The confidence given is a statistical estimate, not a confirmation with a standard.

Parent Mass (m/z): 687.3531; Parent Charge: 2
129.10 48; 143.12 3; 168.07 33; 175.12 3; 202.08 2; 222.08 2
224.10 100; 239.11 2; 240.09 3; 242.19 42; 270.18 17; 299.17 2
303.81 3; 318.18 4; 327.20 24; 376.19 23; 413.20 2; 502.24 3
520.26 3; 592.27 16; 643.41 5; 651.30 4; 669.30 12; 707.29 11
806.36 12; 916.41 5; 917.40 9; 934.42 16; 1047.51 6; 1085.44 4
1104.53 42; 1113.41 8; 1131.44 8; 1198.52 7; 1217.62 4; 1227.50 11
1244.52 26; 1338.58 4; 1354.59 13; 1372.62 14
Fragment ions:
y1 +R 175.12
y4 +GSG 376.19
y6 +TD 592.27
y7 +D 707.29
y8 +V 806.36
y9 +Q 934.42
y10 +I 1047.51
y11 +G 1104.53
y12 +L 1217.62
b2 +[+57.0215]-VL 270.18
b3 +G 327.20
y9-H2O 916.41
y9-NH3 917.40
a1 129.10
a2 242.19
int(GSG) 202.08
int(GIQ) 299.17
Candidate: [+57.0215]-VLGIQVDTDGSGR - strong, 85%
Formula: C56H96N18O22; Mass error: -2.2 ppm; Share of listed intensity explained: 50%; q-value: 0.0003; Protein: DNA replication licensing factor MCM5 (Mcm5, P49718); Location: 296-308

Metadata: The biological material was derived from Mus musculus. Sample conditions: strain: C57BL/6; material: knee joint cartilage; health: osteoarthritis (anterior cruciate ligament transection). Proteins were subjected to digestion with trypsin. Spectrometer: Q Exactive HF.